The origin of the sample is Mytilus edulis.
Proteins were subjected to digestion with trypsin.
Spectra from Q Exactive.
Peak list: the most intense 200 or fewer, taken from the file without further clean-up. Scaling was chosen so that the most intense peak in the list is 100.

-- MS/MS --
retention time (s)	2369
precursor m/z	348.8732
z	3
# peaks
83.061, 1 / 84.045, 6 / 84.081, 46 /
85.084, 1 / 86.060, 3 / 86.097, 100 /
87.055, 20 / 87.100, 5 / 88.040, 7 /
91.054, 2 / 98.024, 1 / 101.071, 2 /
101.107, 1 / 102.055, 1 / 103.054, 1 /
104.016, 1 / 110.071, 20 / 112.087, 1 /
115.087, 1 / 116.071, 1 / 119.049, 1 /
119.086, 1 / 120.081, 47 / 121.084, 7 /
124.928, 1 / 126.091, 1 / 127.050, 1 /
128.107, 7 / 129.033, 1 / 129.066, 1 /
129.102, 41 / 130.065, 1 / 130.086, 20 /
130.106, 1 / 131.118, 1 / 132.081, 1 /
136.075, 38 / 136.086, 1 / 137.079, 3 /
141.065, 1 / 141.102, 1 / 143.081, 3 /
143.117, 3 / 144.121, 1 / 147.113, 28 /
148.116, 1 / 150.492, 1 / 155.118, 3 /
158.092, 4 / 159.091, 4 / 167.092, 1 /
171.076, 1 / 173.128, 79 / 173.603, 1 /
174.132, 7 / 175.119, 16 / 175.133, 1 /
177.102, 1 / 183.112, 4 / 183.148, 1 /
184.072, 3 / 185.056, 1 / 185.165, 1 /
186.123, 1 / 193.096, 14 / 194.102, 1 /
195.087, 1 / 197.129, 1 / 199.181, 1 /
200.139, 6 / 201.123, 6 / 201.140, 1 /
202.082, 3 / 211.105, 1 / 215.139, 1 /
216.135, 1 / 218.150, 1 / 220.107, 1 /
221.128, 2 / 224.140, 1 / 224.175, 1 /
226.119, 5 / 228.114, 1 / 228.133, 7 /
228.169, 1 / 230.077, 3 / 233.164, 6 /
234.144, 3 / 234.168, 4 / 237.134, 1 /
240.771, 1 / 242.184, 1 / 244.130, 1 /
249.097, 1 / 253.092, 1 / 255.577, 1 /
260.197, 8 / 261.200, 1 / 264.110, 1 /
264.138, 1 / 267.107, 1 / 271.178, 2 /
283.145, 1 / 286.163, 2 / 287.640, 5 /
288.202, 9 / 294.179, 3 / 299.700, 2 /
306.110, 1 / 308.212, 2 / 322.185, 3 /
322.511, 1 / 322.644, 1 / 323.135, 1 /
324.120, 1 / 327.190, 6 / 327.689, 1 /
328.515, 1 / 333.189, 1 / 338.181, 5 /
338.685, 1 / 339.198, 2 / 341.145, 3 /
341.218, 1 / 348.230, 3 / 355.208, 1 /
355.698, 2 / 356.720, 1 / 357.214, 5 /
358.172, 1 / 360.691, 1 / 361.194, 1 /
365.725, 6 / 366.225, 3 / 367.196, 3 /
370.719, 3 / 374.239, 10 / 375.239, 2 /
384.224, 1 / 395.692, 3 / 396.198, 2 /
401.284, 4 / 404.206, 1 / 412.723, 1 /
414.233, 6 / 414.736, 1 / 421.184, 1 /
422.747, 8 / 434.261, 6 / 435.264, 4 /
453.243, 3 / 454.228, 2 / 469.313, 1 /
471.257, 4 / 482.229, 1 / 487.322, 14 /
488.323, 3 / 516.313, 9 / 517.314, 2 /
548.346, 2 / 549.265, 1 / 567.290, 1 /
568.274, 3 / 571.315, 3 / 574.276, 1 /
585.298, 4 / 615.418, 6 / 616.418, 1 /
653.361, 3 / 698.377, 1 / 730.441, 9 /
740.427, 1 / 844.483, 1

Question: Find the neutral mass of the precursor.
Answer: The m/z less the proton mass (1.00728), all multiplied by 3, is 1043.598 Da.

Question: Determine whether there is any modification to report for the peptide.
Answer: No, there is none to report.

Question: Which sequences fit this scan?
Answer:
1. SLNDKINIK	99%

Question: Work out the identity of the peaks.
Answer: immonium K-NH3 (84.081); immonium K-NH3 M+1 (85.084); immonium L/I (86.097); immonium N (87.055); immonium L/I M+1 (87.100); immonium D (88.040); immonium K (101.107); y1-H2O+ (129.102); y1-NH3+ (130.086); y1-H2O+ M+1 (130.106); y1+ (147.113); y1+ M+1 (148.116); a2+ (173.128); a2+ M+1 (174.132); b2-H2O+ (183.112); internal LN-CO (200.139); b2+ (201.123); internal LN-CO M+1 (201.140); internal ND-CO (202.082); internal DK-CO (216.135); internal LN (228.133); internal ND (230.077); y2-H2O+ (242.184); internal DK (244.130); y2+ (260.197); y2+ M+1 (261.200); y5-NH3++ (299.700); y5++ (308.212); internal INI (341.218); y6-H2O++ (356.720); y3-NH3+ (357.214); internal NDK (358.172); y6++ (365.725); y6++ M+1 (366.225); y3+ (374.239); y3+ M+1 (375.239); y7-NH3++ (414.233); y7-NH3++ M+1 (414.736); y7++ (422.747); y4-H2O+ (469.313); internal LNDK (471.257); y4+ (487.322); y4+ M+1 (488.323); y5+ (615.418); y5+ M+1 (616.418); b6-H2O+ (653.361); y6+ (730.441); y7+ (844.483)

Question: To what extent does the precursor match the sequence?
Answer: The error is +0.2 ppm relative to the theoretical m/z of 348.8731.

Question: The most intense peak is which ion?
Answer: What appears at m/z 86.097 is immonium L/I, namely the immonium ion of leucine or isoleucine.